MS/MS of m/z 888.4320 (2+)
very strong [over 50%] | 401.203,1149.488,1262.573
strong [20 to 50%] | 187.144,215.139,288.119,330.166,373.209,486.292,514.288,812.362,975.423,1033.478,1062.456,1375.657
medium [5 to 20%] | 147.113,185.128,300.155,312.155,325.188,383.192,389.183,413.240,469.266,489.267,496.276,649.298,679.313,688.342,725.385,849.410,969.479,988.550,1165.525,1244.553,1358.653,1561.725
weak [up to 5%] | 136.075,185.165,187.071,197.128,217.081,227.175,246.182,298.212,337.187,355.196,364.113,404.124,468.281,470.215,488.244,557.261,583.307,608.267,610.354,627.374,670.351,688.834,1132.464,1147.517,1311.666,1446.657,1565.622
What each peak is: [(147.113, "y1 +K"), (246.182, "y2 +V"), (489.267, "y4 +NE"), (649.298, "y5 +C[Carbamidomethyl]"), (812.362, "y6 +Y"), (975.423, "y7 +Y"), (1062.456, "y8 +S"), (1149.488, "y9 +S"), (1262.573, "y10 +L"), (1375.657, "y11 +I"), (1561.725, "y13 +DA"), (215.139, "b2 +LT"), (330.166, "b3 +D"), (401.203, "b4 +A"), (514.288, "b5 +I"), (627.374, "b6 +L"), (1132.464, "y9-NH3"), (1244.553, "y10-H2O"), (197.128, "b2-H2O"), (312.155, "b3-H2O"), (383.192, "b4-H2O"), (496.276, "b5-H2O"), (187.144, "a2"), (373.209, "a4"), (486.292, "a5"), (185.128, "int. AI"), (187.071, "int. DA"), (217.081, "int. TD"), (227.175, "int. IL"), (288.119, "int. TDA"), (298.212, "int. AIL"), (300.155, "int. DAI"), (404.124, "int. C[Carbamidomethyl]NE"), (413.240, "int. DAIL"), (136.075, "imm. Y")]
Peptide: LTDAILSSYYC[Carbamidomethyl]NEVK, secure, 99%
Molecular formula: C78H122N18O27S
Precursor mass error: +2.6 ppm
Explained intensity: 82%
Backbone bonds with an ion: 12 of 14
Observed mass: 1774.849 Da

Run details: Sample source (organism): Arabidopsis thaliana. Recorded for this sample: strain: Col-0; material: root; treatment: biotin 150 µM, 1 h; extract: streptavidin pull-down of biotinylated proteins. Proteins were proteolysed with trypsin. The experiment used Q Exactive HF as its mass spectrometer. Charge deconvolution was applied to those fragments whose charge was readable.